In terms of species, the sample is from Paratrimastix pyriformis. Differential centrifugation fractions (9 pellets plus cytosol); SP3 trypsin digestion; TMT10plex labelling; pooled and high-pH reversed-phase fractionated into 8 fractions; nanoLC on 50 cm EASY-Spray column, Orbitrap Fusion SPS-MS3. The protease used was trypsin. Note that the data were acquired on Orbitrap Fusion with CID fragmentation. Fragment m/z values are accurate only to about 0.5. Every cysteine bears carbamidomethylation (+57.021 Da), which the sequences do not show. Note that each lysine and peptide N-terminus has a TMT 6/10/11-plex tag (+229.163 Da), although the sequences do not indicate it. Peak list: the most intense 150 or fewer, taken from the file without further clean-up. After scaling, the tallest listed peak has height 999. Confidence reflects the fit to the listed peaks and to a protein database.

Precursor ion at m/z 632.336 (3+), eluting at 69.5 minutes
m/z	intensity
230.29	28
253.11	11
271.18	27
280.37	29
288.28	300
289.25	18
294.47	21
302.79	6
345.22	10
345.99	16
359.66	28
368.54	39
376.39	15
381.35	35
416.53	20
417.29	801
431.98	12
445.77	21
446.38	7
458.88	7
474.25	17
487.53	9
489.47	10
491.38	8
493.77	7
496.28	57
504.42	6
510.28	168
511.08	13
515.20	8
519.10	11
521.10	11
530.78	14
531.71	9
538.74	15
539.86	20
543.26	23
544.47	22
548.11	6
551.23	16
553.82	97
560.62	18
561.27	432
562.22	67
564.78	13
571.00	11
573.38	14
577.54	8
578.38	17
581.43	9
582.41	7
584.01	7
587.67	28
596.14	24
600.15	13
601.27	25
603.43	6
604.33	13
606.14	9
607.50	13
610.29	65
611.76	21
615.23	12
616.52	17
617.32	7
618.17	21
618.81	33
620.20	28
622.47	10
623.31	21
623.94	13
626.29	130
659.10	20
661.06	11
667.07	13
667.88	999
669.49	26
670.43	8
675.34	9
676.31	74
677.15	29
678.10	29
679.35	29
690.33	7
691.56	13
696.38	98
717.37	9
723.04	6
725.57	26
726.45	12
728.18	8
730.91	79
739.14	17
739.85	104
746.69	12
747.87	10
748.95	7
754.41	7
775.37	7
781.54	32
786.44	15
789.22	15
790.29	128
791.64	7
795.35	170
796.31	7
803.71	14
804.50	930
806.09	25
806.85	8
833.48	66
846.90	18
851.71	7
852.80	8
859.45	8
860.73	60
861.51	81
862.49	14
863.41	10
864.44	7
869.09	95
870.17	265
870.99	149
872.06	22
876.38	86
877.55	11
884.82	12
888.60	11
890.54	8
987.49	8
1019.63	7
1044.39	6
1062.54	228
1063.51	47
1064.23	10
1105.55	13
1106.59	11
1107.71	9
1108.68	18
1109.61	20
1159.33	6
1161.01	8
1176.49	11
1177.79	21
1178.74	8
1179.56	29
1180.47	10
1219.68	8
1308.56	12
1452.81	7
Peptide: KMDGESLDGSEIR
Confidence: very high, 99%
Modifications: only the fixed ones | Molecular formula: C73[13C]8H137N19[15N]2O28S | Calculated mass: 1893.9872 Da | Share of listed intensity explained: 67% | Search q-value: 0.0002 | From protein: Serine/arginine-rich splicing factor 4 (PAPYR_10565, A0ABQ8U5N9) | Position in protein: 151-163 | Precursor neutral mass: 1893.986 Da
Annotation: 271.18 -> y2-NH3, 288.28 -> y2, 359.66 -> b2^2+, 417.29 -> y3, 445.77 -> b4^2+, 510.28 -> b5^2+, 543.26 -> y5-H2O, 553.82 -> b6^2+, 561.27 -> y5, 562.22 -> y5 13C, 610.29 -> b7^2+, 626.29 -> parent-H2O^3+, 667.88 -> b8^2+, 676.31 -> y6, 677.15 -> y6 13C, 696.38 -> b9^2+, 730.91 -> b10-H2O^2+, 739.85 -> b10^2+, 795.35 -> b11-H2O^2+, 804.50 -> b11^2+, 833.48 -> b3, 876.38 -> y8, 877.55 -> y8 13C, 1062.54 -> y10, 1063.51 -> y10 13C